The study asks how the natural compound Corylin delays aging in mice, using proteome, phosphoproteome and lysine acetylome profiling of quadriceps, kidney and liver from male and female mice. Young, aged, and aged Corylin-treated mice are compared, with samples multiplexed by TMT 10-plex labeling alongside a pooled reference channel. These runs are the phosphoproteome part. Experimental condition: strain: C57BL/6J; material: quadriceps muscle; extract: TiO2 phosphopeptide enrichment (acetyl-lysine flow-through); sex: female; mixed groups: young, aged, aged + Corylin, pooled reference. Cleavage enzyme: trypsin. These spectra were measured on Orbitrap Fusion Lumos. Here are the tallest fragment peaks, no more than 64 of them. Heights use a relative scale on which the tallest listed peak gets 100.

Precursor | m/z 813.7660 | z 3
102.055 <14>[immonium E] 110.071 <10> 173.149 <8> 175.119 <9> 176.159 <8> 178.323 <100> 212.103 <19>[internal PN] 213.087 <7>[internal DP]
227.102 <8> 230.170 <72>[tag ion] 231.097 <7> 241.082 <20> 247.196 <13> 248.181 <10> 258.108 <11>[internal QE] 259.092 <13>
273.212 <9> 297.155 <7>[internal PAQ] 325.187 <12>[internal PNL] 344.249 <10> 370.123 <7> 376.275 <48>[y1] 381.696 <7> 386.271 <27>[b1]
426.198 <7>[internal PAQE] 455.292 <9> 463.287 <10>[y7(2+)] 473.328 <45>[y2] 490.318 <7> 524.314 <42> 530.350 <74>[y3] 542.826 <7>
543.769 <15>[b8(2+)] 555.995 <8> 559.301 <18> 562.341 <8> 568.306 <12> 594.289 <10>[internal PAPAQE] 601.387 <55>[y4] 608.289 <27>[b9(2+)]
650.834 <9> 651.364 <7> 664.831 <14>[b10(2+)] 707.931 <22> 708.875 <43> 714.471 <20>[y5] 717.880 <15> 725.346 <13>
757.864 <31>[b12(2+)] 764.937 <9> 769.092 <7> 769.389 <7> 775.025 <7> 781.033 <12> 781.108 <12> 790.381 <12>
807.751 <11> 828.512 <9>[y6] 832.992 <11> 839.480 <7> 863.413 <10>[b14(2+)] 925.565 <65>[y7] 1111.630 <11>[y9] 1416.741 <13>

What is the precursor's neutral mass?
2438.276 Da, from (m/z − 1.00728) × 3.

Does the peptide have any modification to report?
Yes. On the peptide: a TMT 6/10/11-plex tag on the N-terminus, methylthio (MMTS) blocking on C2 and a TMT 6/10/11-plex tag on K19.

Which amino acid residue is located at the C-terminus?
Lysine, i.e. K.

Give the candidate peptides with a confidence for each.
(tmt)-RC(mmts)SPAPAQELADPNLAGPK(tmt), 99%

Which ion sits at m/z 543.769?
The m/z 543.769 peak is b8(2+), meaning the first 8 residues (RCSPAPAQ), charge 2+.